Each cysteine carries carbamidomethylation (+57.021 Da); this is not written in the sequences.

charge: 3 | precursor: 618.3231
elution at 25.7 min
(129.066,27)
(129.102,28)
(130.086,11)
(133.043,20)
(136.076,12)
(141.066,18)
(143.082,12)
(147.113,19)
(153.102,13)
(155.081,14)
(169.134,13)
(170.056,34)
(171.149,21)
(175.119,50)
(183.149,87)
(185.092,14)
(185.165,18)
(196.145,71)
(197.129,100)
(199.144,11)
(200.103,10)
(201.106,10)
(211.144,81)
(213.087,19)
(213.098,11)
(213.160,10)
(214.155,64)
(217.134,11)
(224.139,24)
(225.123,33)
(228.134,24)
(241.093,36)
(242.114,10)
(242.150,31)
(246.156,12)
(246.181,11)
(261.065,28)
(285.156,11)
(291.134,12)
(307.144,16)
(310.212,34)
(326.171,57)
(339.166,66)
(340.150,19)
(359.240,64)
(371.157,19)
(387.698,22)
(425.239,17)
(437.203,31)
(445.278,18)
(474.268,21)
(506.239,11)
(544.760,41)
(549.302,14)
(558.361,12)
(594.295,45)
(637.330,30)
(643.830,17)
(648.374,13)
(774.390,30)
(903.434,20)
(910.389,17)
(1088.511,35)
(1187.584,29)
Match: QLDPLVVGQEHYDIAR
Reliability: 0.99
Modified residues: none; Mass error: -0.2 ppm; Explained intensity: 63%; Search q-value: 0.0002; Protein match: ATP synthase subunit beta (atpD, A0A191W7F8); Species: Vibrio anguillarum; Measured neutral mass: 1851.947 Da
Peaks accounted for:
(129.066,27) unassigned
(129.102,28) unassigned
(130.086,11) unassigned
(133.043,20) unassigned
(136.076,12) imm(Y)
(141.066,18) unassigned
(143.082,12) unassigned
(147.113,19) unassigned
(153.102,13) unassigned
(155.081,14) unassigned
(169.134,13) unassigned
(170.056,34) unassigned
(171.149,21) internal VV-CO
(175.119,50) y1
(183.149,87) internal PL-CO
(185.092,14) internal DP-CO
(185.165,18) internal LV-CO
(196.145,71) unassigned
(197.129,100) unassigned
(199.144,11) internal VV
(200.103,10) unassigned
(201.106,10) unassigned
(211.144,81) internal PL
(213.087,19) internal DP
(213.098,11) unassigned
(213.160,10) internal LV
(214.155,64) a2
(217.134,11) unassigned
(224.139,24) b2-H2O
(225.123,33) b2-NH3
(228.134,24) unassigned
(241.093,36) unassigned
(242.114,10) unassigned
(242.150,31) b2
(246.156,12) y2
(246.181,11) unassigned
(261.065,28) unassigned
(285.156,11) internal VGQ
(291.134,12) unassigned
(307.144,16) unassigned
(310.212,34) internal PLV
(326.171,57) internal LDP
(339.166,66) b3-H2O
(340.150,19) b3-NH3
(359.240,64) y3
(371.157,19) unassigned
(387.698,22) y6++
(425.239,17) internal DPLV
(437.203,31) b4-NH3
(445.278,18) unassigned
(474.268,21) y4
(506.239,11) unassigned
(544.760,41) y9++
(549.302,14) b5-H2O
(558.361,12) unassigned
(594.295,45) y10++
(637.330,30) y5
(643.830,17) y11++
(648.374,13) b6-H2O
(774.390,30) y6
(903.434,20) y7
(910.389,17) unassigned
(1088.511,35) y9
(1187.584,29) y10

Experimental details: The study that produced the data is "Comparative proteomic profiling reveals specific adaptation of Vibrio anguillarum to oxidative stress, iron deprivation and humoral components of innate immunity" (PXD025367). The sample comes from Vibrio anguillarum. Peptides were produced with trypsin as the protease. These are HCD spectra acquired on Q Exactive.